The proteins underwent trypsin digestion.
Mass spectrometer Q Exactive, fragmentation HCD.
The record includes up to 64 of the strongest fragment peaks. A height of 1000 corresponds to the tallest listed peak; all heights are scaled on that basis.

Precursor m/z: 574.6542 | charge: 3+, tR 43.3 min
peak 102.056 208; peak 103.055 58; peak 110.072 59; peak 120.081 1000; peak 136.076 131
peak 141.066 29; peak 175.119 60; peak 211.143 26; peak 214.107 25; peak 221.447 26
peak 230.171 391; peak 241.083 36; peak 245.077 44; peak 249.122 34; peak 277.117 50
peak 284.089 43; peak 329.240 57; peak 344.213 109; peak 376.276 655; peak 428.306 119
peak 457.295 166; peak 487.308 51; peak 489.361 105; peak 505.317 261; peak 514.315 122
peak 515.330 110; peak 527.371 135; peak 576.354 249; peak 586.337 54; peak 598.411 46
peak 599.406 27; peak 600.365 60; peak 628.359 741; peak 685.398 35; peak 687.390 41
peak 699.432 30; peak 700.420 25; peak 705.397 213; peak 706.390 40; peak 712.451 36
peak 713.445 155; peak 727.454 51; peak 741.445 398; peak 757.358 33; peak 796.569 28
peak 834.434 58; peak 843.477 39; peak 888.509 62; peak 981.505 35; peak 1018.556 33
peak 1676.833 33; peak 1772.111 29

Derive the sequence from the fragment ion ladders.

A precursor at m/z 574.6542 with charge 3+ means a neutral mass of 1720.941 Da.

From a start of water plus a proton (19.018), the y ions read from the C-terminal end:
y1 376.276: +357.258 = K(+229.16)
y2 505.317: +129.041 = E
y3 576.354: +71.037 = A
y4 705.397: +129.043 = E
y5 834.434: +129.037 = E
y6 981.505: +147.071 = F
From: last y ion; to: whole peptide (MH+); difference: 740.44 = a gap, left open

Here is the b series, read from the N-terminus and starting from a proton (1.007):
b1 344.213: +343.206 = N with the terminal +229.16
b2 457.295: +113.082 = L/I
b3 514.315: +57.020 = G
b4 628.359: +114.044 = N
b5 741.445: +113.086 = L/I
b6 888.509: +147.064 = F

The peptide in the match is (+229.16)-NIGNLFEEAEK(+229.16), at 1720.940 Da by calculation. Note that the steps do not separate L from I.

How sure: firm, 99%
Labelled peaks: 120.08 Imm-F, 628.36 b4, 376.28 y1, 741.45 b5, 230.17 tag ion, 505.32 y2, 576.35 y3, 705.40 y4, 102.06 Imm-E, 457.30 b2, 713.45 a5, 514.32 b3, 344.21 b1, 888.51 b6, 600.37 a4, 834.43 y5, 487.31 y2-H2O, 277.12 FE internal, 687.39 y4-H2O, 981.51 y6, 249.12 FE-CO internal